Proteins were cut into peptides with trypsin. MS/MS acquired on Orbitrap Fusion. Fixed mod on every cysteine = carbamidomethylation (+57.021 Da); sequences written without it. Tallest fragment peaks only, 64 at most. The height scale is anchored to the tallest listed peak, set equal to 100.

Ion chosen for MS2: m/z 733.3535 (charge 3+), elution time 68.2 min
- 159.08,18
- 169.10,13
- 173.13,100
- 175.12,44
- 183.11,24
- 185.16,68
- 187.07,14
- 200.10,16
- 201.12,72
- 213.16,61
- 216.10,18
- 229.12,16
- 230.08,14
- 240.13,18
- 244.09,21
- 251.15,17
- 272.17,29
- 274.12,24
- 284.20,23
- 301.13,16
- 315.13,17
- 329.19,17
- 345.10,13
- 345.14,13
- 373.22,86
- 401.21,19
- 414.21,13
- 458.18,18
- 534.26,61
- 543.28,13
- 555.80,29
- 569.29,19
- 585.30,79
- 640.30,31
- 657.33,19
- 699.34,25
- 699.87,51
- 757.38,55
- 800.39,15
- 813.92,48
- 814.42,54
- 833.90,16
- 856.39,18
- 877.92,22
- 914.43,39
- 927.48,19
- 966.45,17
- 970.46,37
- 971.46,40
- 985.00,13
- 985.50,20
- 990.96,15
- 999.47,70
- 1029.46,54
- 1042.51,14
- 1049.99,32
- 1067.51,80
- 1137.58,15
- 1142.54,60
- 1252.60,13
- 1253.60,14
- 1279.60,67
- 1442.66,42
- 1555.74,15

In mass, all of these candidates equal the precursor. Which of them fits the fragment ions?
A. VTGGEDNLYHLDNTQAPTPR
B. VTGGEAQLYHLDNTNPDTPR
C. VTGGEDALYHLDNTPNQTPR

B, sequence VTGGEAQLYHLDNTNPDTPR. Matched fragment ions of the b and y series: 7 for A, 17 for B and 9 for C.

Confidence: near certain, 99%
Marked peaks:
159.08: TG internal
173.13: a2
175.12: y1
183.11: b2-H2O
187.07: GE internal
200.10: AQ internal
201.12: b2
216.10: NT internal
229.12: LD internal
230.08: DN internal
240.13: b3-H2O
244.09: GGE internal
251.15: HL internal
272.17: y2
301.13: YH internal
315.13: GGEA internal
345.14: TGGE internal
373.22: y3
414.21: LYH internal
585.30: y5
640.30: y11^2+
699.34: y6
800.39: y7
833.90: y14-NH3^2+
877.92: y15^2+
914.43: y8
990.96: y18-NH3^2+
999.47: y18^2+
1029.46: y9
1049.99: y19^2+
1142.54: y10
1279.60: y11
1442.66: y12
1555.74: y13